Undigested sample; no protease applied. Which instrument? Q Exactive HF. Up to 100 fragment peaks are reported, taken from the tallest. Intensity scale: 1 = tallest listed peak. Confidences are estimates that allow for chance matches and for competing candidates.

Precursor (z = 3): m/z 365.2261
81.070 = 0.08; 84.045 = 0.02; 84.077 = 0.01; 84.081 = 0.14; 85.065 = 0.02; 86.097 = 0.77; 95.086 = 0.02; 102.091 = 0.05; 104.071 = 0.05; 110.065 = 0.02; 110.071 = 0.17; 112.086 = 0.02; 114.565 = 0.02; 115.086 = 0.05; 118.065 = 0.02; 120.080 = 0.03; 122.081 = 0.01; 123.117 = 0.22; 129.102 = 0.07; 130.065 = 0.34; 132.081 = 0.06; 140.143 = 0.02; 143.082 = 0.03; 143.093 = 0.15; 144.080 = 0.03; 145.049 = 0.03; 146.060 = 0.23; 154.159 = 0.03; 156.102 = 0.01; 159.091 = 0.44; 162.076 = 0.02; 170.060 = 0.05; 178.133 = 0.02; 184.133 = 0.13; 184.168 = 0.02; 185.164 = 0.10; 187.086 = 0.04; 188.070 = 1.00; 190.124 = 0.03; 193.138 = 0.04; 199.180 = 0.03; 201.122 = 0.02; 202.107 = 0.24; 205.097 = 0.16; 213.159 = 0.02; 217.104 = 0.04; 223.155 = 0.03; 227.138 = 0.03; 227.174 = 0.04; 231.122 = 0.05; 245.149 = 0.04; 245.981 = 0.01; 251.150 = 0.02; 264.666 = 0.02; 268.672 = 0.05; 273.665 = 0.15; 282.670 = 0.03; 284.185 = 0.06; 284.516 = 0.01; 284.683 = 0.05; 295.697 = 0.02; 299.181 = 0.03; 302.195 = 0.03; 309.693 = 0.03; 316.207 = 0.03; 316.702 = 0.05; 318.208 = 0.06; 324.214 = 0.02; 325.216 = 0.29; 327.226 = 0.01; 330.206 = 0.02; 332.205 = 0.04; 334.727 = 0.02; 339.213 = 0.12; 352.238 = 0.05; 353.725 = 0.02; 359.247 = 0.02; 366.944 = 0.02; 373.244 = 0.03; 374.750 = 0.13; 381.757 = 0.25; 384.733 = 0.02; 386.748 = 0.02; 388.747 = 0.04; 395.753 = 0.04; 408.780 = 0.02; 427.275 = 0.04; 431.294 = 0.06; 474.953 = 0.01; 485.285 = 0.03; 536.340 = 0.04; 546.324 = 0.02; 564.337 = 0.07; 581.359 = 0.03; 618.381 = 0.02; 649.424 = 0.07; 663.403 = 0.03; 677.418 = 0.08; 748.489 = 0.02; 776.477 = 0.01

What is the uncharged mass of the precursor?
1092.656 Da [(m/z − 1.00728) × 3].

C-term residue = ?
Tryptophan, W.

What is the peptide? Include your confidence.
AARKHILVW
Match confidence: 99%
Other possibilities: nothing close

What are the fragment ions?
205.097 (y1+) | 143.082 (b2+) | 299.181 (b3+) | 427.275 (b4+) | 564.337 (b5+) | 282.670 (b5++) | 677.418 (b6+) | 339.213 (b6++) | 395.753 (b7++) | 187.086 (y1-H2O+) | 546.324 (b5-H2O+) | 273.665 (b5-H2O++) | 330.206 (b6-H2O++) | 386.748 (b7-H2O++) | 115.086 (a2+) | 536.340 (a5+) | 649.424 (a6+) | 84.081 (imm. K-NH3) | 86.097 (imm. L/I) | 110.071 (imm. H) | 112.086 (imm. R-NH3) | 159.091 (imm. W)